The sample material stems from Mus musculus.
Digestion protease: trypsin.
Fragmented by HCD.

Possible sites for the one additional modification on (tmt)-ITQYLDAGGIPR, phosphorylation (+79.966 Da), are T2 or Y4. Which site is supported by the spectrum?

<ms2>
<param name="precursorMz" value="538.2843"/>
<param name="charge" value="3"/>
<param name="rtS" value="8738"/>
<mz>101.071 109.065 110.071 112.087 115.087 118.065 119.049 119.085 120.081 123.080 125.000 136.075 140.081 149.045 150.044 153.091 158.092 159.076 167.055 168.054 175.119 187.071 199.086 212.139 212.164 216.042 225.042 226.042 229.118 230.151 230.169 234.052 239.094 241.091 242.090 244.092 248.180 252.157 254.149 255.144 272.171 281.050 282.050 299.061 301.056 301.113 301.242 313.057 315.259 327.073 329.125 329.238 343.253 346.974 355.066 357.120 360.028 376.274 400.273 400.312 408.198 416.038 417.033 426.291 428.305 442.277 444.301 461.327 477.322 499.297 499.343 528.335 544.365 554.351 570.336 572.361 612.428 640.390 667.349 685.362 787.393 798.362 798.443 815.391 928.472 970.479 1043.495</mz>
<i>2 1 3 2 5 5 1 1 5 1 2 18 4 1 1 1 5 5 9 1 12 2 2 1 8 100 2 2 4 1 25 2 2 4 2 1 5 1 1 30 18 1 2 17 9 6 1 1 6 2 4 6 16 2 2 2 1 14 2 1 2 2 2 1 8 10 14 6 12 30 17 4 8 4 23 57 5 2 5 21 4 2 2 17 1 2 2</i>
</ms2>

b2 at 444.301 and b3 at 572.361: consistent with Y4, not with T2. The modification is assigned to Y4: (tmt)-ITQY(ph)LDAGGIPR.

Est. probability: 99%
Peak annotations:
  216.04 imm(Y(ph))
  572.36 b3
  255.14 y2-17
  499.30 y5
  230.17 intact tag
  570.34 y6
  685.36 y7
  136.08 imm(Y)
  272.17 y2
  815.39 b4
  343.25 b1
  444.30 b2
  175.12 y1
  442.28 y4
  544.37 a3
  315.26 a1
  301.11 internal DAGG
  158.09 y1-17
  159.08 internal DA-28
  667.35 y7-18
  554.35 b3-18
  229.12 internal LD
  329.13 internal Y(ph)L-28
  787.39 a4
  1043.50 b6
  112.09 imm(R-17)
  101.07 imm(Q)
  798.36 b4-17
  798.44 y8
  357.12 internal Y(ph)L
  187.07 internal DA
  928.47 b5
  426.29 b2-18
  244.09 internal DAG